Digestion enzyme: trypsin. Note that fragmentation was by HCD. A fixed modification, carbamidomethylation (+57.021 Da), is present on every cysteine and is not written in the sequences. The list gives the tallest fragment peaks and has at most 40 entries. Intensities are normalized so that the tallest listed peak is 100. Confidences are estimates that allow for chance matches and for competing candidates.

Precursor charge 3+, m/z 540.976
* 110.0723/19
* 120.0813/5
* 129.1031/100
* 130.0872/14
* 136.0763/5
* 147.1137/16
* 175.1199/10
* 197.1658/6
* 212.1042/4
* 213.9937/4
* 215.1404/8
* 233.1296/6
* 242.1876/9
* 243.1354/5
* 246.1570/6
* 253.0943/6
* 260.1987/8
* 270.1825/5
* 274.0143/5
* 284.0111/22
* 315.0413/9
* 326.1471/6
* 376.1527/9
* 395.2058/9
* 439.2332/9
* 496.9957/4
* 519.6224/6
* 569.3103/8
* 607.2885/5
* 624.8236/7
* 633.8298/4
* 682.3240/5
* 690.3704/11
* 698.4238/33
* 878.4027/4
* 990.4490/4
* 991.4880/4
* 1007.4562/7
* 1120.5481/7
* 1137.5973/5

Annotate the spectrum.
mz,ion
147.1137,y1+ +K
260.1987,y2+ +L
698.4238,y6+
1137.5973,y10+
569.3103,y10++
633.8298,y11++ +Q[Deamidated]
690.3704,y12++ +L
242.1876,b2+ +IK
624.8236,b11++
129.1031,y1-H2O+
130.0872,y1-NH3+
326.1471,internal-PNN
439.2332,internal-PNNL
110.0723,immonium H

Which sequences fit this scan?
  IKLQ[Deamidated]STNHPNNLLK (highly likely, 90%)
  IKLQSTN[Deamidated]HPNNLLK (less likely, 10%)
The site of the modification is ambiguous.

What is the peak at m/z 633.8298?
Peak m/z 633.8298 -> y11++: the last 11 residues (QSTNHPNNLLK), charge 2+.

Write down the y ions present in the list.
y1, y2, y6, y10, y11 and y12.